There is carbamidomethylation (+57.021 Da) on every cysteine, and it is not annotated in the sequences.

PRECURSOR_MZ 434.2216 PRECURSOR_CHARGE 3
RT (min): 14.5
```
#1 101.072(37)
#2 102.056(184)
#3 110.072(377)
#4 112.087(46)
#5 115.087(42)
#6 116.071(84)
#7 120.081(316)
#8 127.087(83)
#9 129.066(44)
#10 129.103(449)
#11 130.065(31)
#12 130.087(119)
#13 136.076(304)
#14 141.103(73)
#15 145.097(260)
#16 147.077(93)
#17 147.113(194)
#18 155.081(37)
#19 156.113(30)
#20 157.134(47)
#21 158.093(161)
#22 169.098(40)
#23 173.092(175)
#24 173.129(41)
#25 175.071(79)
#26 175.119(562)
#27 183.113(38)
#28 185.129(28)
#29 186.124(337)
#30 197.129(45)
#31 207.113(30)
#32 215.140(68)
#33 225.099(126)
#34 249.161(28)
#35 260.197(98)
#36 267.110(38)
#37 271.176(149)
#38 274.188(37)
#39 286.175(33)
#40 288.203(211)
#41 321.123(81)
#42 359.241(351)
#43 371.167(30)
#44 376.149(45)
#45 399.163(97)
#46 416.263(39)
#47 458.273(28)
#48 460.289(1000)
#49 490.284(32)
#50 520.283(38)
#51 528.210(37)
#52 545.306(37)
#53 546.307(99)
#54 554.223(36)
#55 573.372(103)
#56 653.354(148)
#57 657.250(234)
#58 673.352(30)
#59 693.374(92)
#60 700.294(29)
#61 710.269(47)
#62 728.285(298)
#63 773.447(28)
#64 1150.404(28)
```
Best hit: SSSHEEAITALR
Confidence in the match: 99%
PTMs: none; Chemical formula: C53H89N17O21; Precursor mass error: +0.8 ppm; Intensity explained: 61%; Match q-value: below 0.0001; Taxon: Mus musculus; Residues whose order the peaks leave open: none
Assigned peaks: {"460.289": "y4", "175.119": "y1", "110.072": "imm H", "359.241": "y3", "728.285": "b7", "145.097": "int. TA-CO", "657.250": "b6", "288.203": "y2", "102.056": "imm E", "173.092": "int. TA", "158.093": "y1-NH3", "271.176": "y2-NH3", "225.099": "int. SH", "573.372": "y5", "399.163": "b4", "147.077": "a2", "175.071": "b2", "215.140": "int. IT", "157.134": "int. AI-CO", "710.269": "b7-H2O", "112.087": "imm R-NH3", "197.129": "int. IT-H2O", "520.283": "y9++", "267.110": "int. HE", "528.210": "b5", "155.081": "int. TA-H2O", "286.175": "int. AIT", "371.167": "a4", "700.294": "a7", "773.447": "y7", "185.129": "int. AI"}

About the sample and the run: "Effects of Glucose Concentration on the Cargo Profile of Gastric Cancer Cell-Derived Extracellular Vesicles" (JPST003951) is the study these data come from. Taxonomy: Mus musculus. The sample was digested using trypsin. Data acquired on Q Exactive.